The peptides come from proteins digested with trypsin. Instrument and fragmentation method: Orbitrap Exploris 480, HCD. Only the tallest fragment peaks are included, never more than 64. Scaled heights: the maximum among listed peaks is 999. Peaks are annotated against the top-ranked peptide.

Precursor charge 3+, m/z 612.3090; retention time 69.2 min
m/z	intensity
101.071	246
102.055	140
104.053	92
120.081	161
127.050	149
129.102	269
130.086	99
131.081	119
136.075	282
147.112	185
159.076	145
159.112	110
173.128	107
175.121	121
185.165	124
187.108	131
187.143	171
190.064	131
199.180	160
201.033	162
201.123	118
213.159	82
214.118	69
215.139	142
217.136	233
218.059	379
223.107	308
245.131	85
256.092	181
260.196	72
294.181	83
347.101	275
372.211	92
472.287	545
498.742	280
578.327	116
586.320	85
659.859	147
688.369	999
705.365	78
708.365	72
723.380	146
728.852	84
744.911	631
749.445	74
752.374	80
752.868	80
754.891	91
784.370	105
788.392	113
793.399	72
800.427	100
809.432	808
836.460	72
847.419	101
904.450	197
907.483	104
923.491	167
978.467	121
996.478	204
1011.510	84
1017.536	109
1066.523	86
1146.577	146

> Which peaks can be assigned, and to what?
y1	175.121
y4	472.287
y6++	372.211
y10++	578.327
y11++	659.859
y12++	688.369
y13++	744.911
y14++	809.432
b2	218.059
b3	347.101
y14-H2O++	800.427
a2	190.064
VT-CO internal	173.128
VT internal	201.123
imm. E	102.055
imm. Y	136.075

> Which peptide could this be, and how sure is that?
#1 GC(+57.02)EIGYILADRDPVTR	99%